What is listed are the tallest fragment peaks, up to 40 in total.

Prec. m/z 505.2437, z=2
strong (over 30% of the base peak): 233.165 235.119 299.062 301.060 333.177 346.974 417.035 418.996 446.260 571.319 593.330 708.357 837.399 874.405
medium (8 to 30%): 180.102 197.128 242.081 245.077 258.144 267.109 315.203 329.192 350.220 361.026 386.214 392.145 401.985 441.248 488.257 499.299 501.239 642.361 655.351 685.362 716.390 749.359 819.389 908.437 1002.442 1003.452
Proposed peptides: {"TAEDFLGEK": 0.99}
Modified residues: none
Chemical formula: C44H68N10O17
Calculated monoisotopic mass: 1008.4764 Da
Error: -3.5 ppm
Share of listed intensity explained: 28%
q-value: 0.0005
Source protein: Chaperone protein DnaK (dnaK, Q8KEP3)
Location: 123-131
Cleavage: one end was not made by the enzyme
Order taken from the database: G7-K9
Ions assigned:
837.399 → y7
333.177 → y3
593.330 → y5
708.357 → y6
446.260 → y4
908.437 → y8
258.144 → y2-H2O
819.389 → y7-H2O
392.145 → EDF internal

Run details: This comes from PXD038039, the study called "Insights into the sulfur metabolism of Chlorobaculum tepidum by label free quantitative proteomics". Organism(s): Chlorobaculum tepidum TLS. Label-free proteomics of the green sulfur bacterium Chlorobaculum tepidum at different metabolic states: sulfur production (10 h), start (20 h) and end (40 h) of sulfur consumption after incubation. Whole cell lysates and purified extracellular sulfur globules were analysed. Sample conditions: material: whole cell lysate; time: 40 hours post incubation. Enzyme used for proteolysis: trypsin. The data were collected using HCD fragmentation.